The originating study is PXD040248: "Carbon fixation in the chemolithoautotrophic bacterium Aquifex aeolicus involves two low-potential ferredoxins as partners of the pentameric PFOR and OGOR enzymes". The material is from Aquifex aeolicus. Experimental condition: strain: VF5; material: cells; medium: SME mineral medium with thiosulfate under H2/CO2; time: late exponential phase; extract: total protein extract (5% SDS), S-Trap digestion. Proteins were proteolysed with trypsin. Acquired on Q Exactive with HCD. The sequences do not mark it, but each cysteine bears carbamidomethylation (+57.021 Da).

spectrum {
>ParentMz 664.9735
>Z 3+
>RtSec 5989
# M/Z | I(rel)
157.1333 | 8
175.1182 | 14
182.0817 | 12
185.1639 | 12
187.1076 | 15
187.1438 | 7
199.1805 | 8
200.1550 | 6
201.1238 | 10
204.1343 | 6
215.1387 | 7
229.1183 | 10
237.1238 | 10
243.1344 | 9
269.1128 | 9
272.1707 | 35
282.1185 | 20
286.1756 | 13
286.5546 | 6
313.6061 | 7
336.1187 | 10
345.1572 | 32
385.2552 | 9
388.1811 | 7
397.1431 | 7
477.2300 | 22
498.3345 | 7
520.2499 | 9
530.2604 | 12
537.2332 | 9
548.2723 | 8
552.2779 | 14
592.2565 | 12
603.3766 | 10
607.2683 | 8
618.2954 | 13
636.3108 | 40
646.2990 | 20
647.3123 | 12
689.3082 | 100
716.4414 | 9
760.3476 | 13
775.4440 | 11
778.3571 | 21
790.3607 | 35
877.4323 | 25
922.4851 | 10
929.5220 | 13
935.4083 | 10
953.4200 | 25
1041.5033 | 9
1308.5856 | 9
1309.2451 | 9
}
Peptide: TPYSVTEVYYTPDGSGEK
Confidence in the match: 90%
Modifications: none
Formula: C89H129N19O33
Calculated monoisotopic mass: 1991.9000 Da
Share of listed intensity explained: 45%
Cleavages seen: 8 of 17
Protein: Uncharacterized protein aq_914 (aq_914, O67059)
Residues: 60-77
Protein's organism: Aquifex aeolicus
Precursor neutral mass: 1991.899 Da
Explained peaks: 187.1076 (int. SV), 201.1238 (int. VT), 229.1183 (int. EV), 345.1572 (y7^2), 477.2300 (y5), 530.2604 (b5-H2O), 548.2723 (b5), 592.2565 (y6), 689.3082 (y7), 760.3476 (b7-H2O), 778.3571 (b7), 790.3607 (y8), 877.4323 (b8), 935.4083 (y9-H2O), 953.4200 (y9)
Probable co-eluting peptide: DGYAM(+15.99)NYLIPR, 2+, precursor 664.82. Ions: 175.1182 (y1), 272.1707 (y2), 336.1187 (b3), 385.2552 (y3), 775.4440 (y6), 922.4851 (y7)